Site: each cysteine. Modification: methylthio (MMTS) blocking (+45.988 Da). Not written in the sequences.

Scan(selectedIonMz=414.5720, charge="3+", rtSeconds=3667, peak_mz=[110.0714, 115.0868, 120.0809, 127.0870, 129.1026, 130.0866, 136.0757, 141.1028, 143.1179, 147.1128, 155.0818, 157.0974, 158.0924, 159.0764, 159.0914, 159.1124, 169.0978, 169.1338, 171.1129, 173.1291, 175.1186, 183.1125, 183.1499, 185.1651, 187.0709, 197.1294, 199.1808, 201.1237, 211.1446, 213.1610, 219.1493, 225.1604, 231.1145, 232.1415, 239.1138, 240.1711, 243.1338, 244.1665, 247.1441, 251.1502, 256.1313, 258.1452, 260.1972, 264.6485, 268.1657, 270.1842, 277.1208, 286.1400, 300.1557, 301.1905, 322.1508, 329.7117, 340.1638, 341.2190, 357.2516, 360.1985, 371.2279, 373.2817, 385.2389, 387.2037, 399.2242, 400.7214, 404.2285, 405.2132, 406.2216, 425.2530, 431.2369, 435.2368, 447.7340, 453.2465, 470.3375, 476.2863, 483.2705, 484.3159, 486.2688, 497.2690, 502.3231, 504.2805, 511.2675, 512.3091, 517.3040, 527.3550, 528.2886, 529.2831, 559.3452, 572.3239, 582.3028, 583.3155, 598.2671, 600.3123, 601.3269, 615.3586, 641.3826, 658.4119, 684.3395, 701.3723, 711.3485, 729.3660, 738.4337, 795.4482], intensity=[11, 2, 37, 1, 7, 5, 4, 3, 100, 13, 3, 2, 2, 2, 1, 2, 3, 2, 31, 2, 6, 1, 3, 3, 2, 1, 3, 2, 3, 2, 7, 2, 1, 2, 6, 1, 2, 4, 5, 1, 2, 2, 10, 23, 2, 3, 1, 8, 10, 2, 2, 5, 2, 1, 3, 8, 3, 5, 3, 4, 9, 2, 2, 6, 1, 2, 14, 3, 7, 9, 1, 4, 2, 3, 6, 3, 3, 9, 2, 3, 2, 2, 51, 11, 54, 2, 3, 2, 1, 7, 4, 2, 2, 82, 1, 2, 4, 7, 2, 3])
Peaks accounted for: 175.1186 [y1 +R] | 232.1415 [y2 +G] | 360.1985 [y3 +Q] | 431.2369 [y4 +A] | 528.2886 [y5 +P] | 264.6485 [y5^2] | 641.3826 [y6 +L] | 738.4337 [y7 +P] | 795.4482 [y8 +G] | 247.1441 [b2 +VF] | 504.2805 [b5 +VTG] | 601.3269 [b6 +P] | 158.0924 [y1-NH3] | 511.2675 [y5-NH3] | 256.1313 [y5-NH3^2] | 486.2688 [b5-H2O] | 583.3155 [b6-H2O] | 219.1493 [a2] | 476.2863 [a5] | 258.1452 [int. VTG] | 268.1657 [int. GPL] | 405.2132 [int. FVTG] | 120.0809 [immonium F]
Suggested sequence: VFVTGPLPAQGR
Probability correct: 0.99
PTMs: none | Formula: C57H92N16O15 | Explained intensity: 27% | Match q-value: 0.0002 | Protein: RCG54768, isoform CRA_b (rCG_54768, A6IJ79) | Location: 16-27 | Species: Rattus norvegicus | Measured neutral mass: 1240.694 Da

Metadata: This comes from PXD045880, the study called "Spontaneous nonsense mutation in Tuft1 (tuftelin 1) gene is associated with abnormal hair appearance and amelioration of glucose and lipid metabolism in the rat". The material is from Rattus norvegicus. Recorded for this sample: strain: BXH6 recombinant inbred; material: liver; genotype: wild type. Digestion of the proteins employed trypsin. For these measurements the instrument was Orbitrap Exploris 480 and fragmentation was done by HCD.